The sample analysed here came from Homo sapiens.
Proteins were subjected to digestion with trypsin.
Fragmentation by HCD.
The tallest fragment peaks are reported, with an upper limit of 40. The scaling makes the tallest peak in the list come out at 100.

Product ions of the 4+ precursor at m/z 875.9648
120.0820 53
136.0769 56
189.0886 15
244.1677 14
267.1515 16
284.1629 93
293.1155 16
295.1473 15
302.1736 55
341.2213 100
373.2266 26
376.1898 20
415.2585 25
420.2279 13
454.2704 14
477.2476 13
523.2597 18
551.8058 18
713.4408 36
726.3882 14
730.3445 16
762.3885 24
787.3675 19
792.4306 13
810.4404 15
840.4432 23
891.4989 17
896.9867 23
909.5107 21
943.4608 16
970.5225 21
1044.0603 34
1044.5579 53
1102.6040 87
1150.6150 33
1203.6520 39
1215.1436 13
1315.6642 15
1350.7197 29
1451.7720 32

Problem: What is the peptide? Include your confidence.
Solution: STILGPPGSVYEGGVFFLDITFTPEYPFKPPK [near certain, 99%]

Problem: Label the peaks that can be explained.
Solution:
  120.0820 immonium F
  136.0769 immonium Y
  189.0886 b2
  244.1677 y2
  267.1515 internal FF-CO
  284.1629 b3-H2O
  293.1155 internal YE
  295.1473 internal FF
  302.1736 b3
  341.2213 y3
  373.2266 internal PFK
  376.1898 internal FLD
  415.2585 b4
  454.2704 b5-H2O
  523.2597 internal FFLD
  551.8058 y9(2+)
  713.4408 y6
  726.3882 y12(2+)
  762.3885 internal PEYPFK
  792.4306 b9-H2O
  810.4404 b9
  840.4432 y14(2+)
  891.4989 b10-H2O
  896.9867 y15(2+)
  909.5107 b10
  970.5225 y16(2+)
  1044.0603 y17(2+)
  1044.5579 y17(2+)+i
  1102.6040 y9
  1150.6150 y20(2+)
  1203.6520 y10
  1215.1436 y21(2+)
  1315.6642 b14
  1350.7197 y11
  1451.7720 y12

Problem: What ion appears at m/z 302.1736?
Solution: The ion b3 accounts for m/z 302.1736: the first 3 residues (STI), charge 1+.

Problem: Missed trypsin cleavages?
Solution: None present.